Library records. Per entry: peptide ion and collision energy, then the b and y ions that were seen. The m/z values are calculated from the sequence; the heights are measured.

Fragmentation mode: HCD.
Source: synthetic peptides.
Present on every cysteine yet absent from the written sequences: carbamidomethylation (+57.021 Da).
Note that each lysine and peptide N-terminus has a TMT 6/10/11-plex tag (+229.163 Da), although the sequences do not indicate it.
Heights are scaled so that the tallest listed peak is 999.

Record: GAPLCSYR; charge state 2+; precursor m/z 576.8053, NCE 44
175.119[579] [y(1)]
287.192[340] [b(1)]
338.182[100] [y(2)]
358.229[999] [b(2)]
398.195[20] [y(6)++]
425.214[90] [y(3)]
455.282[130] [b(3)]
568.366[470] [b(4)]
585.245[80] [y(4)]
698.329[50] [y(5)]
728.396[190] [b(5)]
795.382[250] [y(6)]
815.428[120] [b(6)]
866.419[70] [y(7)]

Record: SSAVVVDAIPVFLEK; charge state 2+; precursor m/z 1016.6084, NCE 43
317.202[210] [b(1)]
376.276[370] [y(1)]
404.234[400] [b(2)]
475.271[959] [b(3)]
505.318[230] [y(2)]
573.360[50] [y(8)++]
574.340[999] [b(4)]
618.402[170] [y(3)]
673.408[509] [b(5)]
765.471[150] [y(4)]
772.477[150] [b(6)]
864.539[20] [y(5)]
887.504[569] [b(7)]
958.541[250] [b(8)]
961.592[300] [y(6)]
1071.625[40] [b(9)]
1074.676[20] [y(7)]
1145.713[20] [y(8)]
1260.740[10] [y(9)]
1359.808[10] [y(10)]

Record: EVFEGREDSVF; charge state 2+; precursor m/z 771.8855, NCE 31
166.086[50] [y(1)]
265.155[20] [y(2)]
359.213[220] [b(1)]
458.281[140] [b(2)]
474.261[70] [b(6)++]
538.782[60] [b(7)++]
596.296[999] [b(8)++]
605.350[140] [b(3)]
639.812[270] [b(9)++]
689.346[320] [b(10)++]
734.392[340] [b(4)]
791.414[80] [b(5)]
809.379[300] [y(7)]
938.421[90] [y(8)]
1085.490[180] [y(9)]
1184.558[240] [y(10)]
1191.584[20] [b(8)]
1278.616[20] [b(9)]
1377.685[10] [b(10)]

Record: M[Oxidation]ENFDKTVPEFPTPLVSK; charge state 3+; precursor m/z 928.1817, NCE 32
376.276[140] [y(1)]
377.206[30] [b(1)]
386.760[210] [y(5)++]
437.284[20] [y(6)++]
463.308[370] [y(2)]
485.810[50] [y(7)++]
506.248[30] [b(2)]
559.345[110] [y(8)++]
562.376[230] [y(3)]
620.326[70] [b(6)++]
670.850[380] [b(7)++]
672.392[140] [y(10)++]
675.460[30] [y(4)]
720.384[999] [b(8)++]
721.926[20] [y(11)++]
767.360[10] [b(4)]
768.910[30] [b(9)++]
772.513[669] [y(5)]
833.432[280] [b(10)++]
873.561[100] [y(6)]
882.386[130] [b(5)]
951.079[230] [y(13)++]
955.492[20] [b(12)++]
970.613[609] [y(7)]
1006.016[70] [b(13)++]
1008.593[10] [y(14)++]
1082.127[20] [y(15)++]
1111.084[20] [b(15)++]
1117.682[120] [y(8)]
1139.148[20] [y(16)++]
1203.670[30] [y(17)++]
1246.724[30] [y(9)]
1340.692[10] [b(7)]
1343.777[400] [y(10)]
1439.760[50] [b(8)]

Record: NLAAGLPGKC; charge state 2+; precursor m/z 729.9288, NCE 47
344.213[999] [b(1)]
457.297[549] [b(2)]
528.334[500] [b(3)]
593.328[90] [y(3)]
599.371[340] [b(4)]
656.393[519] [b(5)]
690.381[589] [y(4)]
769.477[80] [b(6)]
803.465[30] [y(5)]
860.486[30] [y(6)]
931.523[20] [y(7)]

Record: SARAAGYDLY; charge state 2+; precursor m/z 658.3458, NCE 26
182.081[30] [y(1)]
295.165[30] [y(2)]
343.711[10] [b(5)++]
453.753[20] [b(7)++]
511.267[999] [b(8)++]
544.340[10] [b(3)]
567.809[230] [b(9)++]
906.500[20] [b(7)]
999.489[10] [y(9)]
1021.526[50] [b(8)]
1134.610[20] [b(9)]

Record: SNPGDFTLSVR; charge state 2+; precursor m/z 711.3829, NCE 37
175.119[649] [y(1)]
274.187[90] [y(2)]
317.202[430] [b(1)]
361.219[100] [y(3)]
431.245[739] [b(2)]
474.303[70] [y(4)]
496.264[30] [y(9)++]
528.298[30] [b(3)]
575.351[80] [y(5)]
585.319[100] [b(4)]
700.346[999] [b(5)]
722.420[999] [y(6)]
837.446[70] [y(7)]
847.415[250] [b(6)]
894.468[110] [y(8)]
948.462[300] [b(7)]
991.521[659] [y(9)]
1061.547[130] [b(8)]
1105.564[230] [y(10)]
1148.578[140] [b(9)]

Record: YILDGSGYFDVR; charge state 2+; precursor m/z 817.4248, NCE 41
175.119[280] [y(1)]
274.187[999] [y(2)]
389.214[20] [y(3)]
393.234[390] [b(1)]
506.318[200] [b(2)]
619.402[80] [b(3)]
734.429[170] [b(4)]
756.367[20] [y(6)]
791.450[40] [b(5)]
878.482[40] [b(6)]
900.421[250] [y(8)]
935.504[110] [b(7)]
1015.448[40] [y(9)]
1098.567[40] [b(8)]
1128.532[40] [y(10)]
1241.616[40] [y(11)]
1360.662[40] [b(10)]

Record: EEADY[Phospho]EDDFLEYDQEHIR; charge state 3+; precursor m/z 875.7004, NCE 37
175.119[320] [y(1)]
213.135[20] [y(3)++]
288.203[160] [y(2)]
341.685[20] [y(5)++]
359.213[190] [b(1)]
399.199[30] [y(6)++]
425.262[320] [y(3)]
480.730[60] [y(7)++]
488.255[360] [b(2)]
545.252[30] [y(8)++]
554.305[160] [y(4)]
559.292[320] [b(3)]
601.794[30] [y(9)++]
674.319[999] [b(4)]
675.328[190] [y(10)++]
682.363[549] [y(5)]
797.390[380] [y(6)]
917.349[410] [b(5)]
960.453[569] [y(7)]
1046.392[140] [b(6)]
1089.496[649] [y(8)]
1161.419[160] [b(7)]
1202.580[270] [y(9)]
1276.446[759] [b(8)]
1349.648[60] [y(10)]
1423.514[130] [b(9)]
1464.675[20] [y(11)]
1536.598[30] [b(10)]
1579.702[20] [y(12)]
1665.641[20] [b(11)]

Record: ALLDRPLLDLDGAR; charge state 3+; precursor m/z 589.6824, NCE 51
175.119[789] [y(1)]
246.156[40] [y(2)]
301.207[589] [b(1)]
303.178[999] [y(3)]
399.755[40] [b(5)++]
414.291[539] [b(2)]
418.204[40] [y(4)]
504.824[30] [b(7)++]
527.375[190] [b(3)]
531.289[190] [y(5)]
561.366[10] [b(8)++]
618.879[90] [b(9)++]
642.402[220] [b(4)]
646.315[50] [y(6)]
759.400[40] [y(7)]
872.484[20] [y(8)]
969.536[40] [y(9)]
1008.640[20] [b(7)]

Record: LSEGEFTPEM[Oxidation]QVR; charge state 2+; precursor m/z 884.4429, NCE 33
175.119[549] [y(1)]
274.187[50] [y(2)]
343.254[859] [b(1)]
402.246[160] [y(3)]
430.286[270] [b(2)]
549.281[50] [y(4)]
559.329[500] [b(3)]
616.350[120] [b(4)]
745.393[629] [b(5)]
775.377[150] [y(6)]
876.424[40] [y(7)]
892.461[490] [b(6)]
993.509[999] [b(7)]
1023.493[60] [y(8)]
1209.557[60] [y(10)]
1219.604[370] [b(9)]
1425.631[60] [y(12)]

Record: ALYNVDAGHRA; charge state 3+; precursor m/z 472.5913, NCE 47
192.111[50] [y(3)++]
220.622[40] [y(4)++]
246.156[80] [y(2)]
256.140[20] [y(5)++]
301.207[889] [b(1)]
383.215[70] [y(3)]
414.291[999] [b(2)]
440.236[290] [y(4)]
511.274[290] [y(5)]
577.355[330] [b(3)]
626.300[140] [y(6)]
691.398[170] [b(4)]

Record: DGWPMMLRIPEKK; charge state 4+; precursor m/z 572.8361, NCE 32
320.548[33] [y(4)+++]
345.197[166] [b(1)]
367.270[200] [y(2)++]
376.276[166] [y(1)]
402.219[67] [b(2)]
431.792[33] [y(3)++]
480.318[999] [y(4)++]
536.860[533] [y(5)++]
567.682[300] [y(10)+++]
588.298[400] [b(3)]
608.812[266] [b(8)++]
614.911[33] [y(6)++]
629.709[67] [y(11)+++]
648.716[433] [y(12)+++]
665.354[133] [b(9)++]
736.973[67] [y(8)++]
778.402[100] [b(11)++]
802.493[100] [y(9)++]
816.391[266] [b(5)]
851.020[333] [y(10)++]
947.432[100] [b(6)]

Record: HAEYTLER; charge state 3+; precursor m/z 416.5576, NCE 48
175.119[450] [y(1)]
184.118[270] [b(1)++]
219.637[30] [b(2)++]
284.158[30] [b(3)++]
304.162[130] [y(2)]
367.229[999] [b(1)]
417.246[120] [y(3)]
438.266[260] [b(2)]
518.293[130] [y(4)]
567.309[100] [b(3)]
681.357[30] [y(5)]